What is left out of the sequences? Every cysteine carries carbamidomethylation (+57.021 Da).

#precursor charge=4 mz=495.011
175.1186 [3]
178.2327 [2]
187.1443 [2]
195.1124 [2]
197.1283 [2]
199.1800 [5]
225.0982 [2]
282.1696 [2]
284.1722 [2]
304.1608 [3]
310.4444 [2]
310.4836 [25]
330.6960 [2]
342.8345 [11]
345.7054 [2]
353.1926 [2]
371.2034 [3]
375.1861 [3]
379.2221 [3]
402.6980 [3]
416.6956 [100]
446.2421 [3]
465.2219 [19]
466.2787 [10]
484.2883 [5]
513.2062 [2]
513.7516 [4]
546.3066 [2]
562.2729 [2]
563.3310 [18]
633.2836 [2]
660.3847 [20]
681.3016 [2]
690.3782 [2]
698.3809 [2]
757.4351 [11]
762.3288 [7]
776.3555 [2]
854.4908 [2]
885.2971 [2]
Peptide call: RRSPS[Phospho]PAPPPPPPPPPPR
Conf.: 0.60
Other possibilities: RRS[Phospho]PSPAPPPPPPPPPPR [0.35]
Too few site-determining ions to place the modification firmly.
Protein match: Serine/arginine repetitive matrix protein 1 (Srrm1, Q52KI8)
Peak annotations (first sequence): 175.12 is y1 | 195.11 is int PP | 282.17 is y5(2+) | 310.48 is b8(3+) | 330.70 is y6(2+) | 342.83 is b9(3+) | 375.19 is b10(3+) | 379.22 is y7(2+) | 416.70 is b7(2+) | 465.22 is b8(2+) | 466.28 is y4 | 513.75 is b9(2+) | 546.31 is y5-NH3 | 562.27 is b10(2+) | 563.33 is y5 | 660.38 is y6 | 757.44 is y7 | 854.49 is y8

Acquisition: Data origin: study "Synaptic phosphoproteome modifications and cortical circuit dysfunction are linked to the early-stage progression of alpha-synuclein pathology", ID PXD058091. The sample is from Mus musculus. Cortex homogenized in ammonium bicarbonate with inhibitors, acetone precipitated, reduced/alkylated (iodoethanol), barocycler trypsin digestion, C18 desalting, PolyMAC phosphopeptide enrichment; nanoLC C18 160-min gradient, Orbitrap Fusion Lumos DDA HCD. The sample: strain: C57; material: sensorimotor cortex homogenate; treatment: monomeric alpha-synuclein (control); time: 3 months post-injection; extract: phosphopeptide enrichment (PolyMAC). Cleavage enzyme: trypsin. Setup: Orbitrap Fusion Lumos, HCD.